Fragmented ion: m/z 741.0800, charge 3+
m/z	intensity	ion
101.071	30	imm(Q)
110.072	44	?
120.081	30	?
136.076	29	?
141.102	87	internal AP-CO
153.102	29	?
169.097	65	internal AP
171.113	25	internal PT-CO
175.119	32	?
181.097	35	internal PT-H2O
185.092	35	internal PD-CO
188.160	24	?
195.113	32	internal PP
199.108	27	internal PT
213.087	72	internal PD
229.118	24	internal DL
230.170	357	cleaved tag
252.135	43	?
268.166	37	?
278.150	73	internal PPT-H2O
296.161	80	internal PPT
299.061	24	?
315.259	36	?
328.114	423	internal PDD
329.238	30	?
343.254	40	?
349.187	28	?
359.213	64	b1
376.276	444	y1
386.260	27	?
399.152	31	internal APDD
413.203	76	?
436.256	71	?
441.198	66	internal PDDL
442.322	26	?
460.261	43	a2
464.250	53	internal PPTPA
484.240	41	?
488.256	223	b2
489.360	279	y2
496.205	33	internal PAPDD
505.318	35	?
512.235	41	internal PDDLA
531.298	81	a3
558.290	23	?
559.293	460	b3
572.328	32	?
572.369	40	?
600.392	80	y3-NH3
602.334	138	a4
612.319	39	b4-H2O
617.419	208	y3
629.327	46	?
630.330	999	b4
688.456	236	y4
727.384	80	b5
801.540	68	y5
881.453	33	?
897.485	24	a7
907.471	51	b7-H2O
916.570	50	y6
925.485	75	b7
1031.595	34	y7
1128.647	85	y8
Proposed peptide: (tmt)-EEAAPPTPAPDDLAQLK(tmt) (confident, 99%)
Modifications: a TMT 6/10/11-plex tag on the N-terminus and a TMT 6/10/11-plex tag on K17 | Molecular formula: C93[13C]8H163N21[15N]2O32 | Monoisotopic mass: 2220.2044 Da | Error: +6.2 ppm | Share of listed intensity explained: 86% | Backbone bonds with an ion: 14 of 16 | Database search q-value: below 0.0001 | Source protein: Protein LYRIC (Mtdh, Q80WJ7) | Residues: 90-106 | Residues the ladder does not order: P6-T7, P8-A9

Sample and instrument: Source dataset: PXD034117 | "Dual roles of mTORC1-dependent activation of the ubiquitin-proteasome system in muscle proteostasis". The sample was obtained from Mus musculus. Experimental condition: material: skeletal muscle. The digest was prepared with trypsin. Source instrument: Q Exactive HF.